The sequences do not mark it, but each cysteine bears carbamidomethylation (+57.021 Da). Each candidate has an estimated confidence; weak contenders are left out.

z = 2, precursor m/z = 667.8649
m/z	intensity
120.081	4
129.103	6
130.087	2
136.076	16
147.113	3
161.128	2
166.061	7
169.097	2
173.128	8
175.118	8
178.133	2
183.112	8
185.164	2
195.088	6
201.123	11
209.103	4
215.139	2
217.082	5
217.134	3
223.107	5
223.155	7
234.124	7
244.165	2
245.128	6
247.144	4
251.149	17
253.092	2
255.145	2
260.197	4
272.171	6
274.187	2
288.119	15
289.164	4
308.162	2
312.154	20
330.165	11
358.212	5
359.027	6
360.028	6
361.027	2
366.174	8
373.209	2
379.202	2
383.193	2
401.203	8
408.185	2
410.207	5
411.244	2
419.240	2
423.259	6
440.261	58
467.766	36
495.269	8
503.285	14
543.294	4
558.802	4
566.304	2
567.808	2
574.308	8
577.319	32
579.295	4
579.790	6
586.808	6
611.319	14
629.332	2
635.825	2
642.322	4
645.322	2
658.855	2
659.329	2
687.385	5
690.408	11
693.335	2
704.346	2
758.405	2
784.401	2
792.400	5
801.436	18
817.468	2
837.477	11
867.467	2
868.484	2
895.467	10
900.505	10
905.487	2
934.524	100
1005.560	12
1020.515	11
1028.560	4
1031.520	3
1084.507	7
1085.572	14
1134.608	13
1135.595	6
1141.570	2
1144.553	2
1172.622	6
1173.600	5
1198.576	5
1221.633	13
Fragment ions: 175.118 [y1+ +R]; 272.171 [y2+ +P]; 440.261 [y4+ +PA]; 577.319 [y5+ +H]; 690.408 [y6+ +L]; 837.477 [y7+ +F]; 419.240 [y7++]; 934.524 [y8+ +P]; 467.766 [y8++]; 1005.560 [y9+ +A]; 503.285 [y9++]; 1134.608 [y10+ +E]; 567.808 [y10++]; 1221.633 [y11+ +S]; 611.319 [y11++]; 201.123 [b2+ +IS]; 330.165 [b3+ +E]; 401.203 [b4+ +A]; 645.322 [b6+ +PF]; 758.405 [b7+ +L]; 895.467 [b8+ +H]; 255.145 [y2-NH3+]; 558.802 [y10-H2O++]; 183.112 [b2-H2O+]; 312.154 [b3-H2O+]; 383.193 [b4-H2O+]; 173.128 [a2+]; 373.209 [a4+]; 867.467 [a8+]; 658.855 [p-H2O++]; 169.097 [internal AP]; 217.082 [internal SE]; 217.134 [internal PF-CO]; 223.155 [internal LH-CO]; 245.128 [internal PF]; 251.149 [internal LH]; 288.119 [internal SEA]; 358.212 [internal PFL]; 495.269 [internal PFLH]; 120.081 [immonium F]
Plausible peptides:
  ISEAPFLHPAPR (confidence 99%)
Modifications: none; Precursor error: +0.7 ppm; Share of listed intensity explained: 64%; Taxon: Homo sapiens; Neutral mass: 1333.715 Da

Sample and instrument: Taxonomy: Homo sapiens. The sample: run type: fraction series; strain: HEK293; material: cells; fraction: 15. The protease used was trypsin. The fragmentation method was HCD.